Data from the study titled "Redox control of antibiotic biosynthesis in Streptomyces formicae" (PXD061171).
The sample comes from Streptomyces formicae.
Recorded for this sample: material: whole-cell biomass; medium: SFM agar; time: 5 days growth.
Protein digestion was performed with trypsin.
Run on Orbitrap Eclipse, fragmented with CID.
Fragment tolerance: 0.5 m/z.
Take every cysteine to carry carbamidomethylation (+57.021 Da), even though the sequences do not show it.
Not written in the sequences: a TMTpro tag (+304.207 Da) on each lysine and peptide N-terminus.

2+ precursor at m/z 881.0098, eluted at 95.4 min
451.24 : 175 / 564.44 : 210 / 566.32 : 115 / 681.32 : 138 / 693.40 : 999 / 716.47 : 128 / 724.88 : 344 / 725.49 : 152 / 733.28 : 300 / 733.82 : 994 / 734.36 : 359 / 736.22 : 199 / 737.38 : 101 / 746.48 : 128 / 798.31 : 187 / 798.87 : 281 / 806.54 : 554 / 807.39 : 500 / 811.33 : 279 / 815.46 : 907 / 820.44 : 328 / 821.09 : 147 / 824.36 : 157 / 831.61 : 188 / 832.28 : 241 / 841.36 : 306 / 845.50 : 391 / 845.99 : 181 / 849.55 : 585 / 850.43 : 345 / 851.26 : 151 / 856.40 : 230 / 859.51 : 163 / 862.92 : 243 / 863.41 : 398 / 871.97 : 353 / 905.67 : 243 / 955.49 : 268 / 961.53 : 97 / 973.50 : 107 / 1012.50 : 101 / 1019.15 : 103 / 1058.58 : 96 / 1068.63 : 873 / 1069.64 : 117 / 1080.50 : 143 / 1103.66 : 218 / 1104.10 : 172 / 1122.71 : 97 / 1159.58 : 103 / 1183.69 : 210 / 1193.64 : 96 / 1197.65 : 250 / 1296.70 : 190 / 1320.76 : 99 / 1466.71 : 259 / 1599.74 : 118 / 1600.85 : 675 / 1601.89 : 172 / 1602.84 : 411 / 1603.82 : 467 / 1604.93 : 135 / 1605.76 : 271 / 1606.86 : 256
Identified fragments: b3 or y3 693.40 | b8^2 815.46 | y6 1068.63 | y4 806.54 | precursor-H2O^2 871.97 | b5 955.49 | b7 1197.65 | y5 905.67 | b4 856.40 | y7 1183.69 | y2 564.44 | y8 1296.70 | y6 iso1 1069.64
Top hit: CIDYVIEKL, confident, 99%
Modifications: only the fixed ones
Cleavages seen: 7 of 8
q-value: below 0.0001
Measured neutral mass: 1760.005 Da
Order taken from the database: I6-E7